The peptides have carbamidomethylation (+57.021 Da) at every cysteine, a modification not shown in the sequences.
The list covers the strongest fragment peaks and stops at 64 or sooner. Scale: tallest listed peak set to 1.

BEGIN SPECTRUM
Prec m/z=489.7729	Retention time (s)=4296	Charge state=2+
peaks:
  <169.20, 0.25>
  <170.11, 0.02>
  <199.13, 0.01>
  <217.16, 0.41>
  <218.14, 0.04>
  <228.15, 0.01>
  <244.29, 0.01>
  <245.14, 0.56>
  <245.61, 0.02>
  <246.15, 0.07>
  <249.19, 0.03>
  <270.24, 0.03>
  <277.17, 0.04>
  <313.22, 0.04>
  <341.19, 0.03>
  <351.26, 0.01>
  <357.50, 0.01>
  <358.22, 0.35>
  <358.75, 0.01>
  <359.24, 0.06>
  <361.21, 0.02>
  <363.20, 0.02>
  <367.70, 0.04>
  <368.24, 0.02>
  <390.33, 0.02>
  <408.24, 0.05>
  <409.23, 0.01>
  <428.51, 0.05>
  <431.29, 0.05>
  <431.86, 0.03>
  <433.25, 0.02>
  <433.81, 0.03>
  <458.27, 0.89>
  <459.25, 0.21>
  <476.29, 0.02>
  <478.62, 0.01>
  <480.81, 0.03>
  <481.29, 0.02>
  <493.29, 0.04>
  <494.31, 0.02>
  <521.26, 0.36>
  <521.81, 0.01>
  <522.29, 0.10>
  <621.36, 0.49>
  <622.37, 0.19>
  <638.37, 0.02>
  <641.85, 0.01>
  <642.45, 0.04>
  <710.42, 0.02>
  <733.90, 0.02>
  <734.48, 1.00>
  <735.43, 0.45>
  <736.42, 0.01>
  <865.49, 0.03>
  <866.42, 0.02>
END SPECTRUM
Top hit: IMLYPSRV [99%]
Modified residues: none
Chemical formula: C45H75N11O11S
Monoisotopic mass: 977.5368 Da
Error: -5.7 ppm
Explained intensity: 80%
Protein: 60S ribosomal protein L35a (AB1Y20_010896, A0AB34ISS4)
Position in protein: 104-111
Species: Prymnesium parvum
Precursor neutral mass: 977.531 Da
Assignments: {"217.16": "a2", "245.14": "b2", "341.19": "b3-NH3", "358.22": "b3", "361.21": "y3", "367.70": "y6(2+)", "433.25": "y7(2+)", "458.27": "y4", "459.25": "y4 M+1", "480.81": "precursor-H2O(2+)", "493.29": "a4", "521.26": "b4", "621.36": "y5", "622.37": "y5 M+1", "734.48": "y6", "735.43": "y6 M+1", "865.49": "y7", "866.42": "y7 M+1"}

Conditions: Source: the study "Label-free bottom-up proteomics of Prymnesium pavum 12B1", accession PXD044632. Biological source: Prymnesium parvum. Conditions of this sample: strain: 12B1; material: lyophilized cell pellet; extract: tryptic peptides (urea/SDS lysate). Protease used: trypsin. The fragmentation method was CID, and the measurements were made on Orbitrap Fusion. Fragment masses are of low resolution, good to about 0.5 m/z.